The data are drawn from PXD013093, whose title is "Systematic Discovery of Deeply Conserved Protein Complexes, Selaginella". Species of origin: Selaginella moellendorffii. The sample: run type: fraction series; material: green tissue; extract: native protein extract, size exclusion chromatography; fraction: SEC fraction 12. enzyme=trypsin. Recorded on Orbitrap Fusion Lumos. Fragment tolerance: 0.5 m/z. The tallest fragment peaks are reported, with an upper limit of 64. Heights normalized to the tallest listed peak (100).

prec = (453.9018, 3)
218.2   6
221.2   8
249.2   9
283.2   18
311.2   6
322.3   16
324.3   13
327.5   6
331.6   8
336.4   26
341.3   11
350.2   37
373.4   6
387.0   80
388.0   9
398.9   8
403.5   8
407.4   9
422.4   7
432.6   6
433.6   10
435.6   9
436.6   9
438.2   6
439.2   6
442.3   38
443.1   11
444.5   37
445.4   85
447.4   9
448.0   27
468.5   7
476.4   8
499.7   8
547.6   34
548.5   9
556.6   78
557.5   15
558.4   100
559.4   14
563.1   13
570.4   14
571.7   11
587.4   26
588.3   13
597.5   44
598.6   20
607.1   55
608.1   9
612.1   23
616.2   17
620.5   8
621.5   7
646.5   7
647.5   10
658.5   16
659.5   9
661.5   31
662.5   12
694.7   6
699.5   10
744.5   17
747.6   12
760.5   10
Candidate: FTLHSINAEEAK
Est. probability: 99%
Modified residues: none; Elemental formula: C60H94N16O20; Cleavages seen: 6 of 11; Source protein: 40S ribosomal protein S4 (SELMODRAFT_148442, D8RMP7); Residues: 109-120; Protein's organism: Selaginella moellendorffii; Stretches of unproven order: F1-T2, H4-I6, A11-K12
Ion assignments: y2 218.2; a2 221.2; b2 249.2; b6^2 350.2; b7^2 407.4; precursor-H2O^3 448.0; y4 476.4; y9^2 499.7; y5 or y10-H2O^2 547.6; y10^2 556.6; b10^2 571.7; y11^2 or b11^2 607.1; y6 661.5; y6 13C 662.5; b6 699.5